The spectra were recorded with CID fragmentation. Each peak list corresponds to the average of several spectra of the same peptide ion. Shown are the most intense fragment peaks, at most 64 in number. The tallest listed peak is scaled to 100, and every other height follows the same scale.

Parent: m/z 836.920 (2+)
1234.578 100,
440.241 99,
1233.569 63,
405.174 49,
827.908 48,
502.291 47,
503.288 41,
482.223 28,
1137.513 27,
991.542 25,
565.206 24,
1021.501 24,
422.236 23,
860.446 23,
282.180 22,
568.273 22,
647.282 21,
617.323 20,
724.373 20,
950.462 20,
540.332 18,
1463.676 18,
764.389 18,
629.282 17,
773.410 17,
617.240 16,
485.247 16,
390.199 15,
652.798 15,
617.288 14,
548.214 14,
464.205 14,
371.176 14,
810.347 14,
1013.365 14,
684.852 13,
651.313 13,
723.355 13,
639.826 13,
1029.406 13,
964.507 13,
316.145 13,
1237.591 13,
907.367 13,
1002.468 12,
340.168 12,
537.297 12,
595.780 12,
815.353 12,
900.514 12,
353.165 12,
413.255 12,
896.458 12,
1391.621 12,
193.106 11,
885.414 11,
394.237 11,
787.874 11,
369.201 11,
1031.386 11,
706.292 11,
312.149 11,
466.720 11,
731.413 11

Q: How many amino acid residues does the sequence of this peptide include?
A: 15 amino acid residues.

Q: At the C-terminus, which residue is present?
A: R, arginine.

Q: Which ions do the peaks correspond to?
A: b3 at 282.180; b4 at 369.201; b5-H2O at 422.236; b5 at 440.241; y7-H2O^2+ at 466.720; y4-NH3 at 485.247; y4 at 502.291; b6 at 537.297; y10^2+ at 617.288; y5 at 617.323; y11^2+ at 652.798; b8 at 723.355; y6 at 764.389; prec-H2O^2+ at 827.908; y7 at 950.462; y8 at 1021.501; y10 at 1233.569; y12 at 1391.621

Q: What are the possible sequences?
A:
1. PIASAPDAWFDVVER	very high

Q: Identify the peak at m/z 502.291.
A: m/z 502.291 = y4; the last 4 residues (VVER), charge 1+.

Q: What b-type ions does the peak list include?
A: b3, b4, b5, b6 and b8.